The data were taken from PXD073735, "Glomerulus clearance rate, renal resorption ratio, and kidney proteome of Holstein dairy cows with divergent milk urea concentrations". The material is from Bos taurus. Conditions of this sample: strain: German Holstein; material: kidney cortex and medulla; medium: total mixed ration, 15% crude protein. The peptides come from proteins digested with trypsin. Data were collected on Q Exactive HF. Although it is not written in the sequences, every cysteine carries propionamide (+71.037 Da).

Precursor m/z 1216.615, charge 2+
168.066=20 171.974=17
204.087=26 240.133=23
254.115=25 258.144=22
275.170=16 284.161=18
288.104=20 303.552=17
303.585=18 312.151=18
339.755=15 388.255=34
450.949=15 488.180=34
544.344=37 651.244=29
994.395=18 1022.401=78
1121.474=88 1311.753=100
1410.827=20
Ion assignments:
* 258.144 = y2-NH3
* 275.170 = y2
* 284.161 = VPS internal
* 288.104 = b2
* 388.255 = y3
* 488.180 = b4
* 544.344 = y5
* 651.244 = b5
* 1022.401 = b8
* 1121.474 = b9
* 1311.753 = y12
* 1410.827 = y13
Putative peptide: [Acetyl]-ACAEYSFHVPSLEELVGVLQK
Estimated probability: 90%
PTMs: acetylation on the N-terminus
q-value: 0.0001
From protein: Ester hydrolase C11orf54 homolog (Q2HJH3)
Protein positions: 2-22
Precursor neutral mass: 2431.215 Da
Residues whose order the peaks leave open: A1-C2, A3-E4, S6-H8, P10-V16, G17-V18, Q20-K21